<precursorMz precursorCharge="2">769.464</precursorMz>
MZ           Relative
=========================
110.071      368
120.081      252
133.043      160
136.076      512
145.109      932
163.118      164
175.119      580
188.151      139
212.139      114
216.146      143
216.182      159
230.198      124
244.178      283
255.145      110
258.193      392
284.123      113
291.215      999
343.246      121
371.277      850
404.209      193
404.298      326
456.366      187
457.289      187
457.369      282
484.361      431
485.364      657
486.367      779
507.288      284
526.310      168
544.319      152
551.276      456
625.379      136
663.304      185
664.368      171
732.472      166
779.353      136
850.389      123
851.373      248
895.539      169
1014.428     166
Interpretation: (+144.10)-VVNSVYTNLLK(+144.10)
Confidence: 0.99
Next best: nothing close
Elemental formula: C65[13C]6H120N16[15N]2O19; Calculated mass: 1536.9119 Da; Matched intensity: 36%; Organism: Mus musculus; Order not fixed by the main ion series: T7-L9
Ions assigned: 291.215 y1 | 145.109 whole tag | 136.076 Y immonium | 404.298 y2 | 244.178 b1 | 457.289 b3 | 895.539 y6 | 526.310 b4-H2O | 732.472 y5 | 216.182 a1 | 544.319 b4 | 625.379 b5-H2O | 343.246 b2

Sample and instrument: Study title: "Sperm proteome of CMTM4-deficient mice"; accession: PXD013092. This one is from Mus musculus. The sample: material: sperm; itraq mix: Cmtm4 knockout and wild type. Peptides were generated by digestion with trypsin. MS instrument: Q Exactive.